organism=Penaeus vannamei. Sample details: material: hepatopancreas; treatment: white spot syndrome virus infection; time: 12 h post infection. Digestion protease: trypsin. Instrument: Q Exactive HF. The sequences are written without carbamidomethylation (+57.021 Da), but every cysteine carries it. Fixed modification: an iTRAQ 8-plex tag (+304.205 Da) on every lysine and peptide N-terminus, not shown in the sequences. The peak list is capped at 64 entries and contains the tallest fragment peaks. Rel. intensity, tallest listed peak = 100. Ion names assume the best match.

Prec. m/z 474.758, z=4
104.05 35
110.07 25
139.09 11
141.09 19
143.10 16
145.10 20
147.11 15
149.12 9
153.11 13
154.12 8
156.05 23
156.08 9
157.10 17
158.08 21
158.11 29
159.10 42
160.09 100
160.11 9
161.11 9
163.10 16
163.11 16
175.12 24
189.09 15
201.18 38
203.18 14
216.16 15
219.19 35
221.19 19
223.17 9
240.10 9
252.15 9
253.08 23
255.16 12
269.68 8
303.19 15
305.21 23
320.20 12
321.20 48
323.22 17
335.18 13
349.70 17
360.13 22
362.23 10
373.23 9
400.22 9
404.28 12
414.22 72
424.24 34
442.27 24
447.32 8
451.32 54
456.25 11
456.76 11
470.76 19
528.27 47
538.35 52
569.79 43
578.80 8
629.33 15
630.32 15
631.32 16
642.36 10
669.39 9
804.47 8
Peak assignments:
y1 +K 451.32
y2 +S 538.35
y2^2+ 269.68
y3 +M 669.39
b1 +H 442.27
b3^2+ +QQ 349.70
b4^2+ +E 414.22
b5^2+ +I 470.76
b6^2+ +D 528.27
b7^2+ +T 578.80
b7-18^2+ 569.79
immonium M 104.05
immonium H 110.07
Candidate peptides: {"HQQEIDTAMSK": "99%"}
Modifications: only the fixed ones | Calculated monoisotopic mass: 1895.0032 Da | Intensity explained: 31% | Precursor neutral mass: 1895.003 Da